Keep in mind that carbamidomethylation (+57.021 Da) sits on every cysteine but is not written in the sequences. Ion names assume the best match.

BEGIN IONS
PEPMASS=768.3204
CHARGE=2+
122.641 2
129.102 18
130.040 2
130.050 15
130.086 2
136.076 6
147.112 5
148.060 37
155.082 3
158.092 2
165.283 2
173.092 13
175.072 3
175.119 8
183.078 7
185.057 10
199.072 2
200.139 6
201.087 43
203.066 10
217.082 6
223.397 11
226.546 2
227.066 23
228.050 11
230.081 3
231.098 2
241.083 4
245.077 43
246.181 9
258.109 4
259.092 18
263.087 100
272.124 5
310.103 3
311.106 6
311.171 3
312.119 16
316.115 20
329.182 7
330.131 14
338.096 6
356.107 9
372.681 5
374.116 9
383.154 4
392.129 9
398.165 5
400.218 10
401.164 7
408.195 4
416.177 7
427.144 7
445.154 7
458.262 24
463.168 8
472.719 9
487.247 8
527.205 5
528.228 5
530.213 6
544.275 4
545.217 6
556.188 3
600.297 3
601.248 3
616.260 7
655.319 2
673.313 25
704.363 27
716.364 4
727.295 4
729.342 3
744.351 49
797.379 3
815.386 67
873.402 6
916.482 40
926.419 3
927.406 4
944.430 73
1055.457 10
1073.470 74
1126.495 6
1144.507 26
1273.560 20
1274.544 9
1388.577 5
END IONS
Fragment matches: 130.050 [y_1-H2O]; 148.060 [y_1]; 173.092 [internal-AE-CO]; 183.078 [internal-AE-H2O]; 200.139 [b_2]; 201.087 [internal-AE]; 231.098 [internal-EE-CO]; 241.083 [internal-EE-H2O]; 245.077 [y_2-H2O]; 258.109 [internal-GEA]; 259.092 [internal-EE]; 263.087 [y_2]; 272.124 [internal-AEA]; 311.171 [b_3-H2O]; 312.119 [internal-AEE-H2O]; 316.115 [internal-AED]; 329.182 [b_3]; 330.131 [internal-AEE]; 372.681 [b_8^2+]; 374.116 [y_3-H2O]; 392.129 [y_3]; 400.218 [b_4]; 401.164 [internal-EAAE]; 408.195 [b_9^2+]; 445.154 [y_4-H2O]; 463.168 [y_4]; 472.719 [b_10^2+]; 487.247 [b_5]; 528.228 [b_11-H2O^2+]; 544.275 [b_6]; 673.313 [b_7]; 744.351 [b_8]; 797.379 [b_9-H2O]; 815.386 [b_9]; 926.419 [b_10-H2O]; 927.406 [b_10-NH3]; 944.430 [b_10]; 1055.457 [b_11-H2O]; 1073.470 [b_11]; 1126.495 [b_12-H2O]; 1144.507 [b_12]; 1273.560 [b_13]; 1388.577 [b_14]
Top candidate: KAEASGEAAEEAEDE
How sure: 99%
Error: -0.5 ppm
Intensity explained: 71%
Backbone bonds with an ion: 13 of 14
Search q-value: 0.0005
Protein: Small ribosomal subunit protein uS4B (RPS9B, P05755)
Protein's organism: Saccharomyces cerevisiae
Measured neutral mass: 1534.626 Da
Cleavage: one end was not made by the enzyme
Residues whose order the peaks leave open: K1-A2

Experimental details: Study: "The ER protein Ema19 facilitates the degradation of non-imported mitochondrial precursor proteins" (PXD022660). Species listed for the study: Chlamydomonas reinhardtii and Saccharomyces cerevisiae. Sample conditions: material: cell lysate; medium: full medium with 2% glucose; extract: GFP-Trap co-immunoprecipitation, on-bead tryptic digest. Digestion enzyme: trypsin. Instrument | Q Exactive HF. Peaks come from MaxQuant's processed lists, in which most multiply charged fragments are given as 1+.